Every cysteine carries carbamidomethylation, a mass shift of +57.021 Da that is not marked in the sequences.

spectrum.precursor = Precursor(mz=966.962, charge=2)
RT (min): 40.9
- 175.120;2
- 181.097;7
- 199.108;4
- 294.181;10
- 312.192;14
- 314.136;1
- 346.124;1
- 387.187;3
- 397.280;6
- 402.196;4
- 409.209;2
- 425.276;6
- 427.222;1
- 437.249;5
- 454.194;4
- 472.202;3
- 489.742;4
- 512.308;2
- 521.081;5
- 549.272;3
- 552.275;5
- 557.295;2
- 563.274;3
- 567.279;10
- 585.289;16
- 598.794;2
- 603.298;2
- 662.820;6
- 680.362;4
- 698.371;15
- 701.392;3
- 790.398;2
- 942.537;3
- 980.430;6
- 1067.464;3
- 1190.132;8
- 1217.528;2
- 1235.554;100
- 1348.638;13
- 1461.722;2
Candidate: SADPTLIPASPSEDDYVR (confidence 90%)
Formula: C83H129N21O32
Theoretical neutral mass: 1931.9113 Da
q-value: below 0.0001
From protein: Pyridoxine/pyridoxamine 5'-phosphate oxidase (pdxH, B8H292)
Residues: 2-19
Precursor neutral mass: 1931.909 Da
Matched peaks:
y1: 175.120
internal PT-18: 181.097
internal PT: 199.108
internal PTL-18: 294.181
internal PTL: 312.192
internal DPT: 314.136
internal PTLI: 425.276
internal DPTL: 427.222
y3: 437.249
b5-18: 454.194
b5: 472.202
y4: 552.275
a6: 557.295
b6-18: 567.279
b6: 585.289
b7-18: 680.362
b7: 698.371
y8: 980.430
y9: 1067.464
y11: 1235.554
y12: 1348.638
y13: 1461.722

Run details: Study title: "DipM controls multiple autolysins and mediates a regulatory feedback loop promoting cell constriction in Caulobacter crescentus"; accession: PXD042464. The sample was taken from Caulobacter vibrioides. Sample details: strain: NA1000 derivative; material: cells; extract: anti-FLAG co-immunoprecipitation after formaldehyde crosslinking. The digestion used trypsin. Data were collected with HCD fragmentation on Q Exactive Plus.